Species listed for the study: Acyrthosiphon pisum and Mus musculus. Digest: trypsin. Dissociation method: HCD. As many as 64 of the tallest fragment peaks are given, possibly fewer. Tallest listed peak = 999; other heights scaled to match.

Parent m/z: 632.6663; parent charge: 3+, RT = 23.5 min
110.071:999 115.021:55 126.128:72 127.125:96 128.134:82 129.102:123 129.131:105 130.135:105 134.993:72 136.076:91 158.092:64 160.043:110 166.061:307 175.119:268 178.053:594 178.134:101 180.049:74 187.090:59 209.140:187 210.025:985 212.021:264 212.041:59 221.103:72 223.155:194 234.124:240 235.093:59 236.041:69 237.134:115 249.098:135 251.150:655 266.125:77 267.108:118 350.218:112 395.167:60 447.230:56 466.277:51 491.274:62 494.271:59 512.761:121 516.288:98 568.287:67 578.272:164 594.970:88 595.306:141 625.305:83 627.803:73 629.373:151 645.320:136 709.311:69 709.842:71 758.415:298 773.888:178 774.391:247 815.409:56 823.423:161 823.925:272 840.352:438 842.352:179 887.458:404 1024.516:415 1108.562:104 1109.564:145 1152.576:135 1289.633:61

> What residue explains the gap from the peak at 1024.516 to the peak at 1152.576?
Observed 128.060, residue mass 128.059, matched to glutamine (Q).

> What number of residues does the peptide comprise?
Number of residues: 15.

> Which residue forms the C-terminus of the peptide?
Arginine (R)

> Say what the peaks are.
H immonium = 110.071 | y1-NH3 = 158.092 | y1 = 175.119 | internal HV-CO = 209.140 | a2 = 223.155 | internal HV = 237.134 | internal EH-H2O = 249.098 | b2 = 251.150 | internal HQ = 266.125 | internal EH = 267.108 | b3 = 350.218 | internal EHQ = 395.167 | internal HVKE = 494.271 | y8++ = 512.761 | y4 = 516.288 | y14+++ = 594.970 | y14+++ isotope = 595.306 | b10-H2O++ = 625.305 | y5 = 629.373 | y10++ = 645.320 | y11++ = 709.842 | y6 = 758.415 | y12++ = 773.888 | y12++ isotope = 774.391 | y13++ = 823.423 | y13++ isotope = 823.925 | y7 = 887.458 | y8 = 1024.516 | y9 = 1152.576 | y10 = 1289.633

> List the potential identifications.
LHVKEHQHEEIQNVR
Chance of being right: 99%
Alternative assignments: nothing close